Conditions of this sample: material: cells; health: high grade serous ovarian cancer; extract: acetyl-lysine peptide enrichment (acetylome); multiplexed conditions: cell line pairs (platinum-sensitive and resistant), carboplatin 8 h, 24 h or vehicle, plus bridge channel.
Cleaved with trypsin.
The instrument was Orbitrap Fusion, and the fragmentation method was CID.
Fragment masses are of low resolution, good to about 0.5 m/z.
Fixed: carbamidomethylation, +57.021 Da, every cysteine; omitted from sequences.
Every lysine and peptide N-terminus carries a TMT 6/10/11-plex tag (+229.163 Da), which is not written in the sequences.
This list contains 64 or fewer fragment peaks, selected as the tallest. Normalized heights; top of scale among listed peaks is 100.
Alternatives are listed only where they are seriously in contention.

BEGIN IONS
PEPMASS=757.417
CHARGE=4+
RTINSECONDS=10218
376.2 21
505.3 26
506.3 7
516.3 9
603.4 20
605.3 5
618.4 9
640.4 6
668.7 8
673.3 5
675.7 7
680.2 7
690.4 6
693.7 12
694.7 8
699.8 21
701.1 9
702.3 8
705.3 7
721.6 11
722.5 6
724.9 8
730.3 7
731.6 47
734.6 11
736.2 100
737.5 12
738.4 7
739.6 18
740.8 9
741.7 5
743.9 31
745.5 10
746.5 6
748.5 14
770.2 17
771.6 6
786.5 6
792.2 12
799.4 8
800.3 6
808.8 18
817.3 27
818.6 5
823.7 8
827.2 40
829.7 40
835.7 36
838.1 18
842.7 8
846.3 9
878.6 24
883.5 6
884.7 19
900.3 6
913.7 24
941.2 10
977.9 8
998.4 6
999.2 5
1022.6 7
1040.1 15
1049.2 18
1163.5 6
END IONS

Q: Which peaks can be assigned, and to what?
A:
603.4 y5
702.3 y6
817.3 y7
743.9 y13^2
884.7 b14^2
941.2 b15^2
998.4 b16^2
1049.2 b17^2
1040.1 b17-H2O^2
516.3 y9^2 or y4
770.2 b5 or b12^2
799.4 a6 or y7-H2O
827.2 b13^2 or b6

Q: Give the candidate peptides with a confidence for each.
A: NLVLTGFSHIDLIDLDTIDVSNLNR, probability 99%

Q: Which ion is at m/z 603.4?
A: What appears at m/z 603.4 is y5, namely the last 5 residues (SNLNR), charge 1+.

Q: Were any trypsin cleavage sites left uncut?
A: Zero.